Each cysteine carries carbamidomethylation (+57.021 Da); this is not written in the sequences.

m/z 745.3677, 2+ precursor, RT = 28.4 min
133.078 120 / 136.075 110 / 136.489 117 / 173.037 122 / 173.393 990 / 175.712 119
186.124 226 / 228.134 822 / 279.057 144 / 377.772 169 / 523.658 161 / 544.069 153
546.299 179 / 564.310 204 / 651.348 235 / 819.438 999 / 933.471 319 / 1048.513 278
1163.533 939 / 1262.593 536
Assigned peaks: b2 228.134; y5 564.310; y6 651.348; y8 819.438; y9 933.471; y10 1048.513; y11 1163.533; y12 1262.593
Putative IDs: {"INVDDNPASAQAFK": 0.99}
Modified residues: none
Precursor mass error: -0.0 ppm
Explained intensity: 62%
Bonds covered: 7 of 13
Source protein: Thioredoxin (trxA1, A0A0D8FWZ9)
Residues: 58-71
Species: Ferrimicrobium acidiphilum
Measured neutral mass: 1488.721 Da

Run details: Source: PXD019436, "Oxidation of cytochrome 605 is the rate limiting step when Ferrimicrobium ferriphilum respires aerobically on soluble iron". The specimen is from Ferrimicrobium acidiphilum DSM 19497. Experimental condition: run type: fraction series; strain: DSM 19497; material: cells; fraction: basic reverse phase fraction 06. The protease here was trypsin. Setup: Orbitrap Fusion, HCD.